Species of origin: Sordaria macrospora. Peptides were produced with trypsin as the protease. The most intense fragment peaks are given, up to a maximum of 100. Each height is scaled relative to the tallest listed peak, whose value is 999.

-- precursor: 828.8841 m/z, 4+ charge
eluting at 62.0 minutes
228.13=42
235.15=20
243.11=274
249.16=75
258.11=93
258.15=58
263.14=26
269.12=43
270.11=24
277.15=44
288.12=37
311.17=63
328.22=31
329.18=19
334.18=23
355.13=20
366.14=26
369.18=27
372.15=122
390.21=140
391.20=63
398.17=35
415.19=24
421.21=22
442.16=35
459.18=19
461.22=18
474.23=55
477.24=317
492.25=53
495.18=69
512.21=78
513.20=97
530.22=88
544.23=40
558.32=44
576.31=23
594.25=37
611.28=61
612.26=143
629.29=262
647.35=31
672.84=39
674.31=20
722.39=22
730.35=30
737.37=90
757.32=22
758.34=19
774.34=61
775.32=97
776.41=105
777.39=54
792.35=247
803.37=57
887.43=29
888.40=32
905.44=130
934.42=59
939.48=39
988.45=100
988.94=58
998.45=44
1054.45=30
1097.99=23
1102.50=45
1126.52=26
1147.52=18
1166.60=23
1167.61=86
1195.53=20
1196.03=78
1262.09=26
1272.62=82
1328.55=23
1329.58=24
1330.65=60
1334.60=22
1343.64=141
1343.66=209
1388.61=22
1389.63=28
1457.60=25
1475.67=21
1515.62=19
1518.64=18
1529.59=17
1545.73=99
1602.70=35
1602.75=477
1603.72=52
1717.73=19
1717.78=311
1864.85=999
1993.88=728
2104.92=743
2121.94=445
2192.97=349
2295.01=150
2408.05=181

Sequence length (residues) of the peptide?
32 residues long.

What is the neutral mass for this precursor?
3311.507 Da, calculated as (m/z − 1.00728) × 4.

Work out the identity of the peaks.
390.21 y3 +WGK, 477.24 y4 +S, 576.31 y5 +V, 647.35 y6 +A, 776.41 y7 +E, 988.45 y9 +PD, 1272.62 y12 +GAR, 1343.66 y13 +A, 1545.73 y15 +SD, 1602.75 y16 +G, 1717.78 y17 +D, 1864.85 y18 +F, 1993.88 y19 +E, 2121.94 y20 +Q, 2192.97 y21 +A, 1147.52 y22²⁺ +T, 2408.05 y23 +N, 803.37 y23³⁺, 243.11 b3 +NGA, 372.15 b4 +E, 459.18 b5 +S, 530.22 b6 +A, 629.29 b7 +V, 792.35 b8 +Y, 905.44 b9 +I, 988.94 y19-NH3²⁺, 2104.92 y20-NH3, 1195.53 y23-H2O²⁺, 1196.03 y23-NH3²⁺, 355.13 b4-NH3, 442.16 b5-NH3, 512.21 b6-H2O, 513.20 b6-NH3, 611.28 b7-H2O, 612.26 b7-NH3, 774.34 b8-H2O, 775.32 b8-NH3, 887.43 b9-H2O, 888.40 b9-NH3, 1102.50 b11-H2O, 235.15 internal-VY-CO, 249.16 internal-YI-CO, 258.11 internal-QE, 258.15 internal-SAV, 263.14 internal-VY, 270.11 internal-AES-H2O, 277.15 internal-YI, 288.12 internal-AES, 311.17 internal-INT-H2O, 329.18 internal-INT, 334.18 internal-AVY, 415.19 internal-NTAQ, 421.21 internal-SAVY, 492.25 internal-YINT

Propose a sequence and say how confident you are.
NGAESAVYINTAQEFDGSDAGARPDEAVSWGK - 99%

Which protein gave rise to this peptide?
Deoxyhypusine synthase (SMACR_04154, A0A8S8ZKH6), residues 290 to 321.

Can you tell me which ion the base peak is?
m/z 1864.85 = y18; the last 18 residues (FDGSDAGARPDEAVSWGK), charge 1+.